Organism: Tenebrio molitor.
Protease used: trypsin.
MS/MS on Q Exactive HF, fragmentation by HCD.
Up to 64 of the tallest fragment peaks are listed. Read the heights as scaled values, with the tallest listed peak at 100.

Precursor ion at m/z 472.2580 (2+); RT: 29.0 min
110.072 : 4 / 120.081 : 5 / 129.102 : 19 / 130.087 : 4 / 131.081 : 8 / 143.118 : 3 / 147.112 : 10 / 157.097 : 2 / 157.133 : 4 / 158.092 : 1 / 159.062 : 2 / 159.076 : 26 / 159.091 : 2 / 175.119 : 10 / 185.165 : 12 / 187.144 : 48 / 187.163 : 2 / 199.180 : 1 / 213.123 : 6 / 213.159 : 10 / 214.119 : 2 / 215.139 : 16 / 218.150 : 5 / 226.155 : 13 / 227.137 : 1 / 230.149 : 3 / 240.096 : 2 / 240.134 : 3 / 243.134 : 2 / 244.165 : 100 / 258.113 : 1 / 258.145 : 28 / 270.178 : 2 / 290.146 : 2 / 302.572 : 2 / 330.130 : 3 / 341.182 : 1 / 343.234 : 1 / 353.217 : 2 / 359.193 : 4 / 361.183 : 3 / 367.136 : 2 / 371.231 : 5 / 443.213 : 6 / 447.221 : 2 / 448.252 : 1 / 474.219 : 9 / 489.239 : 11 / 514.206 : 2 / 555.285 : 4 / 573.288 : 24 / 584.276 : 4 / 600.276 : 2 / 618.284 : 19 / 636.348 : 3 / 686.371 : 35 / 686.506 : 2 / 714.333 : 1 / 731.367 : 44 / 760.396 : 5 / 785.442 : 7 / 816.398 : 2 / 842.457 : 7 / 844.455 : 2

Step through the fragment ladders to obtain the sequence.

The neutral mass calculated from the precursor m/z 472.2580 and charge 2+ is 942.501 Da.

y ions, from the C-terminus, starting at water plus a proton (19.018):
y1 147.112: +128.094 = K
y2 244.165: +97.053 = P
y3 359.193: +115.028 = D
y4 474.219: +115.026 = D
y5 573.288: +99.069 = V
y6 686.371: +113.083 = L/I
y7 785.442: +99.071 = V
y8 842.457: +57.015 = G
From the end of the y ladder to the whole peptide (MH+): 101.05 = T

The b ions, taken from the N-terminus, build up from a proton (1.007):
b2 159.076: +158.069 = possibly A + S, or G + T
b3 258.145: +99.069 = V
b4 371.231: +113.086 = L/I

Match: TGVLVDDPK, calculated mass 942.502 Da. The mass differences alone cannot distinguish L from I.

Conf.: almost certain, 99%
Explained peaks: 147.112 -> y1 | 244.165 -> y2 | 359.193 -> y3 | 474.219 -> y4 | 573.288 -> y5 | 686.371 -> y6 | 785.442 -> y7 | 842.457 -> y8 | 159.076 -> b2 | 258.145 -> b3 | 371.231 -> b4 | 129.102 -> y1-H2O | 130.087 -> y1-NH3 | 226.155 -> y2-H2O | 227.137 -> y2-NH3 | 341.182 -> y3-H2O | 240.134 -> b3-H2O | 353.217 -> b4-H2O | 131.081 -> a2 | 230.149 -> a3 | 343.234 -> a4 | 157.097 -> int(GV) | 185.165 -> int(VL-CO) | 213.159 -> int(VL) | 330.130 -> int(VDD) | 443.213 -> int(LVDD)